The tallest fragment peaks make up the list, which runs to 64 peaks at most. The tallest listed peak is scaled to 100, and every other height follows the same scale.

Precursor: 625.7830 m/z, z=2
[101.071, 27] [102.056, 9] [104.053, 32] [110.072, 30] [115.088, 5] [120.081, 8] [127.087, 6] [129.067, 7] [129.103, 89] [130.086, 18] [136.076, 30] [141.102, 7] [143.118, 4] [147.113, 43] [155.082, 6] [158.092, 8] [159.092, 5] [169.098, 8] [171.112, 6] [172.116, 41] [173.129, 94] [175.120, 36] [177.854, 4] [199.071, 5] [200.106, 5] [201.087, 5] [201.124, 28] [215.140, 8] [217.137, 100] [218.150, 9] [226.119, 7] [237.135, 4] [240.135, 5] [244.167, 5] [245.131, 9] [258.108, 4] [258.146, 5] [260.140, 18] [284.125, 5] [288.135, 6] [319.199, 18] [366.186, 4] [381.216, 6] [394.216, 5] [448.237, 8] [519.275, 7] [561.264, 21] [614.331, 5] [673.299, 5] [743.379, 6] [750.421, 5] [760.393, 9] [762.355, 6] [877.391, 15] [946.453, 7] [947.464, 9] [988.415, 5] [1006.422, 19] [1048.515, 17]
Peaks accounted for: 147.113 -> y1 +K; 218.150 -> y2 +A; 319.199 -> y3 +T; 448.237 -> y4 +E; 519.275 -> y5 +A; 260.140 -> y5^2; 762.355 -> y7 +NE; 877.391 -> y8 +D; 1006.422 -> y9 +E; 245.131 -> b2 +ML; 129.103 -> y1-H2O; 130.086 -> y1-NH3; 201.124 -> y2-NH3; 988.415 -> y9-H2O; 217.137 -> a2; 102.056 -> E immonium; 104.053 -> M immonium
Interpretation: MLEDNEAETAK (0.99)
Chemical formula: C50H83N13O22S | Monoisotopic mass: 1249.5496 Da | Error: +1.4 ppm | Protein: 5'-3' exoribonuclease 1 (NCU06678, Q7S7J5) | Species: Neurospora crassa | Precursor neutral mass: 1249.551 Da | Order not fixed by the main ion series: M1-L2, N5-E6

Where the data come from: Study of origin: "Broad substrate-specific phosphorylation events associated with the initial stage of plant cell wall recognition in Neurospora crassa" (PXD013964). Sample from Neurospora crassa. Experimental condition: strain: FGSC 2489; genotype: wild type; medium: Vogel's salts, pre-grown on 2% sucrose; treatment: D-galacturonic acid + L-rhamnose; dose: 1 mM each; time: 2 minute. The proteins were cleaved with trypsin. Instrument for these spectra: Q Exactive.